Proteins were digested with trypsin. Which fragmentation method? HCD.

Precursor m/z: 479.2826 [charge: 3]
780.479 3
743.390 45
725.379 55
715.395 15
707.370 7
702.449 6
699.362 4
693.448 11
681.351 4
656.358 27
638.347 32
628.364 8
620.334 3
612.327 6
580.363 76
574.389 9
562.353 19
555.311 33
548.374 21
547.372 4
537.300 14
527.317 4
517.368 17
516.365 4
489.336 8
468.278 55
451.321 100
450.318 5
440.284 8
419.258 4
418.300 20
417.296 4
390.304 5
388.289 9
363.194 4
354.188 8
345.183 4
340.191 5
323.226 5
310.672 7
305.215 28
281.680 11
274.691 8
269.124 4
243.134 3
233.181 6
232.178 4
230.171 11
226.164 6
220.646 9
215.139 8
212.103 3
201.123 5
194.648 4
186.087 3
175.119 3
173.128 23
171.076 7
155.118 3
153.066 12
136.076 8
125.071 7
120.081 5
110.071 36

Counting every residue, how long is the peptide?
Residue count: 7.

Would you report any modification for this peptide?
Yes (a TMTpro tag on the N-terminus and a TMTpro tag on K7).

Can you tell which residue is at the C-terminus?
Lysine (K)

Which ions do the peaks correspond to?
{"136.076": "imm Y", "173.128": "internal SL-CO", "201.123": "internal SL", "215.139": "internal LE-CO", "226.164": "y1++", "243.134": "internal LE", "281.680": "y2-H2O++", "305.215": "intact tag", "440.284": "a1", "451.321": "y1", "468.278": "b1", "527.317": "a2", "537.300": "b2-H2O", "555.311": "b2", "562.353": "y2-H2O", "580.363": "y2", "628.364": "a3", "638.347": "b3-H2O", "656.358": "b3", "693.448": "y3", "715.395": "a4", "725.379": "b4-H2O", "743.390": "b4", "780.479": "y4"}

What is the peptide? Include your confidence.
#1 [+304.2071]-YSTSLEK[+304.2071] (99%)